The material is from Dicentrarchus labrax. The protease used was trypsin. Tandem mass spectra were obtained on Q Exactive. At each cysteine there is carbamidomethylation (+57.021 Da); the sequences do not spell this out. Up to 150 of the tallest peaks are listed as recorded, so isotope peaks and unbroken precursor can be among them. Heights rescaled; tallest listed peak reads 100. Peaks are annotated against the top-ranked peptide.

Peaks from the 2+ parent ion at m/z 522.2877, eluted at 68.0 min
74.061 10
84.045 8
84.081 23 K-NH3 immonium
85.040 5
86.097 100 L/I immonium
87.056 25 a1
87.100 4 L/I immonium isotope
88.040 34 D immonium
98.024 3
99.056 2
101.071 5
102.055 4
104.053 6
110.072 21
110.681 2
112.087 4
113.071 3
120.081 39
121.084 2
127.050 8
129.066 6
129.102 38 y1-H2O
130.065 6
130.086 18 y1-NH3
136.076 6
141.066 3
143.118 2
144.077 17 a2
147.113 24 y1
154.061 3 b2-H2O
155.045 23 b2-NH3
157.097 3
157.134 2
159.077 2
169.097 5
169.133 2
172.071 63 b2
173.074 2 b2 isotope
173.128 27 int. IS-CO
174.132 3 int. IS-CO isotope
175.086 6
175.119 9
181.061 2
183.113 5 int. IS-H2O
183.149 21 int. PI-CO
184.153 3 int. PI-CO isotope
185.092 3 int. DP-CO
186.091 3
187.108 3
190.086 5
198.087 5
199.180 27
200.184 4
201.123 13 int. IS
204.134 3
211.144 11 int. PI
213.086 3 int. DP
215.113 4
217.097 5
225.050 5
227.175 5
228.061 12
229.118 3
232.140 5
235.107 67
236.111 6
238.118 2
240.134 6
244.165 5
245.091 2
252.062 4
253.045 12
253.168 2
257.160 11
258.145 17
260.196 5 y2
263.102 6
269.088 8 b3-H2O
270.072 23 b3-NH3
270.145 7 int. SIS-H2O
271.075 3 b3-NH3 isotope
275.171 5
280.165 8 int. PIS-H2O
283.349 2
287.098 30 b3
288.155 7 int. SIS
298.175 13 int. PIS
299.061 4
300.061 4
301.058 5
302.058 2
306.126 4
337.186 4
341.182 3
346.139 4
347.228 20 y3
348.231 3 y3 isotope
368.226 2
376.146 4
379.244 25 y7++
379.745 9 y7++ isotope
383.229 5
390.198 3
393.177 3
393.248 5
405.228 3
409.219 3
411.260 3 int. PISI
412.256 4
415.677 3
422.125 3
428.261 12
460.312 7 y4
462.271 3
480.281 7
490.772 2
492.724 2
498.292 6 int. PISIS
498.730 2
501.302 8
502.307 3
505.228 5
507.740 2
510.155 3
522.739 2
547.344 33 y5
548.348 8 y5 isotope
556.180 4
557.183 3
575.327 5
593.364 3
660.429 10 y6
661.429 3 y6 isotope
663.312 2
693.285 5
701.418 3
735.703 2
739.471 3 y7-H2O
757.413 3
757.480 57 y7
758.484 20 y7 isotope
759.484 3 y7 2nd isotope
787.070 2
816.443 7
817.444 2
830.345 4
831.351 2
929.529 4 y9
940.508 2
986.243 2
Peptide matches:
#1 NGDPISISLK, highly likely
Modified residues: none | Formula: C45H78N12O16 | Intensity explained: 57% | Taxon: Dicentrarchus labrax | Order taken from the database: none